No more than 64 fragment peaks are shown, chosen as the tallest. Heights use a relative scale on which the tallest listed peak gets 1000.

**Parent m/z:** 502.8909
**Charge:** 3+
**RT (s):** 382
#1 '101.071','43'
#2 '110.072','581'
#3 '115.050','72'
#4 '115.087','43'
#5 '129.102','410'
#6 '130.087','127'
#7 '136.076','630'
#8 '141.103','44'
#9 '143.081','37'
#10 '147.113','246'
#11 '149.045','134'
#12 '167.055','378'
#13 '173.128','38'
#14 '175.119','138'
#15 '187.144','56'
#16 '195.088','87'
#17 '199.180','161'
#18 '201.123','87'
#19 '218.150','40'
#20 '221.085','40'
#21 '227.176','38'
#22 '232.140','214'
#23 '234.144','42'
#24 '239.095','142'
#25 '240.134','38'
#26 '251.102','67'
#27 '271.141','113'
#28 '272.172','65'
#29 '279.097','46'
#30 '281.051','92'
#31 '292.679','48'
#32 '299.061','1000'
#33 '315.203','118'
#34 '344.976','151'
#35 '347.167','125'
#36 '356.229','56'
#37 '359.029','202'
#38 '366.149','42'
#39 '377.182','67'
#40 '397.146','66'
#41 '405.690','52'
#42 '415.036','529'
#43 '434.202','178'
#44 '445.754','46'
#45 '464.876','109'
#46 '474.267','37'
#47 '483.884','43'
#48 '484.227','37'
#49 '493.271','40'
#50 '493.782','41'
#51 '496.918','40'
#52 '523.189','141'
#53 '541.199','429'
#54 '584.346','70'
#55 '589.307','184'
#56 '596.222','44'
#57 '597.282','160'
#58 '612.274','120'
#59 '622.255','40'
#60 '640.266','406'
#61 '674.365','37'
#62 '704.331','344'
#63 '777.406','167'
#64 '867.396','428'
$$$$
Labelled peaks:
mz,ion
175.119,y1 +R
232.140,y2 +G
347.167,y3 +D
589.307,y4 +K(+114.04)
704.331,y5 +D
867.396,y6 +Y
434.202,y6 2+
195.088,b2 +HG
397.146,b4 +SD
541.199,b6 +SG
640.266,b7 +V
523.189,b6-H2O
622.255,b7-H2O
612.274,a7
251.102,YD-CO internal
279.097,YD internal
110.072,immonium H
136.076,immonium Y
Rank 1: HGSDSGVYDK(+114.04)DGR
Posterior probability: 0.99
Other possibilities: nothing close
Modifications: a diglycine remnant of ubiquitin on K10
Calculated mass: 1505.6495 Da
Precursor error: +0.9 ppm
Matched intensity: 43%
Bonds covered: 9 of 12
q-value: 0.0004
Observed mass: 1505.651 Da
Order not fixed by the main ion series: H1-G2, S3-D4, S5-G6

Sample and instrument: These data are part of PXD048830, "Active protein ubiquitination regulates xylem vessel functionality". Sample organism: Arabidopsis thaliana. The sample: material: seedling; treatment: dexamethasone (DEX); dose: 10 uM; time: 6 h; medium: Murashige and Skoog medium; extract: ubiquitin remnant (K-ε-GG) peptide immunoprecipitation. Enzyme used for proteolysis: trypsin. Run on Q Exactive Plus, fragmented with HCD.